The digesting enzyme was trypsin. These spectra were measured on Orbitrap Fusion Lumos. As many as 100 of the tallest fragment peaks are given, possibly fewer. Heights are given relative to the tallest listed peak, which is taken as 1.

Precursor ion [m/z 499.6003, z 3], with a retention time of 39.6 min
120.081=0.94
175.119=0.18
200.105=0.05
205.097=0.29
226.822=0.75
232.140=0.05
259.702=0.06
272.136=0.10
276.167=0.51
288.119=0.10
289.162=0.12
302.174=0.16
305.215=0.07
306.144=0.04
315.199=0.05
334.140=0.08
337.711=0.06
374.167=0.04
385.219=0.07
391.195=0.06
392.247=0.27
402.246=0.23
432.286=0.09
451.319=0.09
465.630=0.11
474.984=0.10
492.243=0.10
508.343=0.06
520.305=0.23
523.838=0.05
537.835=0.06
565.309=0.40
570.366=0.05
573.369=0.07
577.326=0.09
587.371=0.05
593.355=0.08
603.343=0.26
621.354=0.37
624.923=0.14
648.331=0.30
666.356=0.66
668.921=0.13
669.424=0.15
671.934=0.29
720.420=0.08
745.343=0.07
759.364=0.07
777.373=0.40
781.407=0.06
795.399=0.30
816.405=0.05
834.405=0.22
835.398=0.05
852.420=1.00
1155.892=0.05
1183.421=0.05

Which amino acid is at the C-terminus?
Arginine, symbol R.

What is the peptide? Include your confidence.
1. (+304.21)-SQTVEGVTDTR, 0.99

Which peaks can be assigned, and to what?
175.119 (y1); 276.167 (y2); 305.215 (cleaved tag); 374.167 (y3-NH3); 391.195 (y3); 392.247 (b1); 492.243 (y4); 520.305 (b2); 593.355 (a3); 603.343 (b3-H2O); 621.354 (b3); 648.331 (y6); 720.420 (b4); 759.364 (y7-H2O); 777.373 (y7)

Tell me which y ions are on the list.
y1, y2, y3, y4, y6 and y7.

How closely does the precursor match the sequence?
Calculation gives m/z 499.6007, hence an error of -0.8 ppm.